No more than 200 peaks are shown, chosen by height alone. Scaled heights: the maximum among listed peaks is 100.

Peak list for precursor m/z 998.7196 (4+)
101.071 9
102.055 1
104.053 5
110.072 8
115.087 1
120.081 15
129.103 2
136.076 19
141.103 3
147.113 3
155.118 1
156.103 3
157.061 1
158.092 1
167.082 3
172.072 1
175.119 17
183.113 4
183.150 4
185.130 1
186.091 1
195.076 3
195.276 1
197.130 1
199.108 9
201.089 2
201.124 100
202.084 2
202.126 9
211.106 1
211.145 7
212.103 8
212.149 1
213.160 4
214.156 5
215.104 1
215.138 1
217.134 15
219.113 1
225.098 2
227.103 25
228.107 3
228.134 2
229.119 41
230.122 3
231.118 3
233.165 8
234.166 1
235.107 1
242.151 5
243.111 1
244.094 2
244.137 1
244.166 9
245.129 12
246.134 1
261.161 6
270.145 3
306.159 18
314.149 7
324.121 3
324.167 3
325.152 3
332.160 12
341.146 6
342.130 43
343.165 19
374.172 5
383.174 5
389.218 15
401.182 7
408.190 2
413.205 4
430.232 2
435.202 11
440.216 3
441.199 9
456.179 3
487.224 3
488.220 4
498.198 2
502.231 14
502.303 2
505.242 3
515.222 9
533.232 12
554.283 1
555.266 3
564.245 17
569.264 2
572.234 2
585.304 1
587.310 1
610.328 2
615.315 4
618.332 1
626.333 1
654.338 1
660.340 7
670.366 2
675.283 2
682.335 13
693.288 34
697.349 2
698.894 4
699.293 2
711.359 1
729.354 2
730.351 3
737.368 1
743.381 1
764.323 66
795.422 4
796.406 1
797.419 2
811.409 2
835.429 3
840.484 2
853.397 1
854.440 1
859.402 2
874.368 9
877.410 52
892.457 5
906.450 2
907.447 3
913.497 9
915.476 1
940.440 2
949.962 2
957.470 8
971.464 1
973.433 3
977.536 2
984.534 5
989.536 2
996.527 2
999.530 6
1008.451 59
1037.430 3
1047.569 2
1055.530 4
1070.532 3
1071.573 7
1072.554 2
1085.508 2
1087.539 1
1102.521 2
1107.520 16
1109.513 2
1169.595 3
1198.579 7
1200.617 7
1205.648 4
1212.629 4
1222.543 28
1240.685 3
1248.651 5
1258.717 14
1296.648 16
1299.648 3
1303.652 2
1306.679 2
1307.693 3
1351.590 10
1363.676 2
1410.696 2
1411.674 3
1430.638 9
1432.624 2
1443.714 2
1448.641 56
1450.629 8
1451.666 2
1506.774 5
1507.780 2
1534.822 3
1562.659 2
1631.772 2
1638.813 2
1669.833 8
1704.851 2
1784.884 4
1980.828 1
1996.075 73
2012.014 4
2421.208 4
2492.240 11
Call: DINPEFQIGAMVSHVPIYPFSSNPEDVMLAEEEMR
Match probability: 99%
Modifications: none
Molecular formula: C176H267N43O57S3
Theoretical neutral mass: 3990.8478 Da
Backbone bonds with an ion: 17 of 34
Protein: Aryl-phospho-beta-D-glucosidase BglA (bglA, P42973)
Residues: 227-261
Species: Bacillus subtilis
Stretches of unproven order: D1-I2, E5-I8, G9-Y18, P19-N23
Labelled peaks: 101.071 imm(Q), 102.055 imm(E), 104.053 imm(M), 110.072 imm(H), 120.081 imm(F), 136.076 imm(Y), 158.092 y_1-NH3, 175.119 y_1, 183.150 PI-CO internal, 185.130 LA internal, 197.130 VP internal, 199.108 PE-CO internal, 201.089 AE internal, 201.124 a_2, 202.084 SN internal, 202.126 a_2 13C, 211.106 b_2-H2O, 211.145 PI internal, 212.103 NP internal, 212.149 PI internal 13C, 214.156 QI-CO internal, 215.104 DV internal, 217.134 PF-CO internal, 225.098 SH internal, 227.103 PE internal, 228.107 PE internal 13C, 228.134 IN internal, 229.119 b_2, 230.122 b_2 13C, 231.118 MV internal, 235.107 FS internal, 242.151 QI internal, 245.129 PF internal, 246.134 PF internal 13C, 306.159 y_2, 314.149 PFS-H2O internal, 324.121 PED-H2O internal, 324.167 VSH internal, 325.152 b_3-H2O, 332.160 PFS internal, 341.146 NPE internal, 342.130 PED internal, 343.165 b_3, 374.172 PEF internal, 389.218 FQI internal, 408.190 YPF internal, 435.202 y_3, 440.216 b_4, 441.199 PEDV internal, 502.231 PEFQ internal, 564.245 y_4, 615.315 PEFQI internal, 618.332 PIYPF internal, 675.283 y_5-H2O, 693.288 y_5, 699.293 b_6-NH3, 764.323 y_6, 859.402 y_7-H2O, 877.410 y_7, 940.440 b_8-NH3, 957.470 b_8, 1008.451 y_8, 1107.520 y_9, 1222.543 y_10, 1351.590 y_11, 1430.638 y_12-H2O, 1448.641 y_12, 2012.014 b_18

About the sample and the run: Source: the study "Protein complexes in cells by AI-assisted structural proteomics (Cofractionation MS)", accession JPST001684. In terms of species, the sample is from Bacillus subtilis subsp. subtilis str. 168. Proteins were subjected to digestion with trypsin. Acquisition instrument: Q Exactive.